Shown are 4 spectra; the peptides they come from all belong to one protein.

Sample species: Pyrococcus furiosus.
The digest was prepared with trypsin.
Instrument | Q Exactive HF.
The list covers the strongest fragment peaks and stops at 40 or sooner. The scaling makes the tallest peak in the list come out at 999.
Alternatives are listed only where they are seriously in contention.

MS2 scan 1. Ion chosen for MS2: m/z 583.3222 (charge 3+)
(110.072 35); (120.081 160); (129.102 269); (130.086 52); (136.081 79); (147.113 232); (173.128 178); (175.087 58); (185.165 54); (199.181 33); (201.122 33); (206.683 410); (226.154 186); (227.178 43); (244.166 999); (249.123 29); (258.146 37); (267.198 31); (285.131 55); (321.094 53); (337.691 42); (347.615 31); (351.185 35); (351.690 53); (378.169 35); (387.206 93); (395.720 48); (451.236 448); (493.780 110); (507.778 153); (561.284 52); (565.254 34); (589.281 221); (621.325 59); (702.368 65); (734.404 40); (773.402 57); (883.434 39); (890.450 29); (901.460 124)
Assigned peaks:
immonium H	110.072
y1-18	129.102
y1-17	130.086
y1	147.113
a2	173.128
int. II-28	199.181
b2	201.122
y2-18	226.154
int. II	227.178
y2	244.166
b6^2+	351.690
int. VYD	378.169
b7^2+	387.206
b8^2+	451.236
b9^2+	507.778
b5	589.281
y5	621.325
b6	702.368
y6	734.404
b7	773.402
b8	901.460
Best hit: SLNHHIAQIIVYDPK (confidence 0.99)

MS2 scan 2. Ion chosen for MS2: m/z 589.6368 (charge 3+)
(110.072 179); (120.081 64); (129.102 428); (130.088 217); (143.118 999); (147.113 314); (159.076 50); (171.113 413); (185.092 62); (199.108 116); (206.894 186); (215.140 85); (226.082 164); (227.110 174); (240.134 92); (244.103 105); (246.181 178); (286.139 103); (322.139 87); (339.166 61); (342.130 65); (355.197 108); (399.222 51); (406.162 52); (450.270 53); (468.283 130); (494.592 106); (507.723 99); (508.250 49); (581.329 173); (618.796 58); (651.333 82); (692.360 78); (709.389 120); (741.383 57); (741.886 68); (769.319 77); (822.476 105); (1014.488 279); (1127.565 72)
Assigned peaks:
immonium H	110.072
immonium F	120.081
y1-18	129.102
y1-17	130.088
a2	143.118
y1	147.113
b2	171.113
y2	246.181
b3	286.139
int. DPE	342.130
int. PEK	355.197
int. FEE	406.162
int. PEKL	468.283
y12^3+	494.592
y5	651.333
y12^2+	741.383
y12^2+ M+1	741.886
int. PEHFEE	769.319
y8	1014.488
y9	1127.565
Best hit: GLDPEKLPEHFEEVK (confidence 0.99)

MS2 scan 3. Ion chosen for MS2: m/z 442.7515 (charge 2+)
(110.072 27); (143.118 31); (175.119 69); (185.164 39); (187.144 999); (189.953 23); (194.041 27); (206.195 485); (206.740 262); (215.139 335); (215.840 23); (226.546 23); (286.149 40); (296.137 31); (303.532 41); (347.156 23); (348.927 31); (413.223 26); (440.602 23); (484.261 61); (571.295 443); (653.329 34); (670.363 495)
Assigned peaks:
immonium H	110.072
y1	175.119
a2	187.144
b2	215.139
y5^2+	286.149
int. SAH	296.137
y3	413.223
y4	484.261
y5	571.295
y6-17	653.329
y6	670.363
Best hit: TLVSAHTR (confidence 0.99)

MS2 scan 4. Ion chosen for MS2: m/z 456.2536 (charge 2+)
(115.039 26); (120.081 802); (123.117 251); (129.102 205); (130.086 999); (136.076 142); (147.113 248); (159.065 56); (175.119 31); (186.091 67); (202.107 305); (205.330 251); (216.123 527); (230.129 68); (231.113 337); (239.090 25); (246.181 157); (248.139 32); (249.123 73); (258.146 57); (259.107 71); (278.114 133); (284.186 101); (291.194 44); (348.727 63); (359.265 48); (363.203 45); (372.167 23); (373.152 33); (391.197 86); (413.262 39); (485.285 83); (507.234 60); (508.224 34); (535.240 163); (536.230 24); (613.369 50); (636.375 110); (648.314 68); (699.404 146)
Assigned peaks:
immonium F	120.081
y1-18	129.102
y1-17	130.086
immonium Y	136.076
y1	147.113
y2	246.181
a2	248.139
b2-17	259.107
int. GGY	278.114
y3	359.265
b4-18	372.167
b4-17	373.152
int. GGYL	391.197
b5-18	535.240
y6	636.375
b6-18	648.314
Best hit: QFGGYLVK (confidence 0.99)

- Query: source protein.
  Large ribosomal subunit protein uL18 (rpl18, Q9HH80).

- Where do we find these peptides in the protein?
  SLNHHIAQIIVYDPK (40-54), TLVSAHTR (58-65), QFGGYLVK (167-174), GLDPEKLPEHFEEVK (175-189).

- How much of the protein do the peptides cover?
  Covered: 46 of 203 residues = 23%.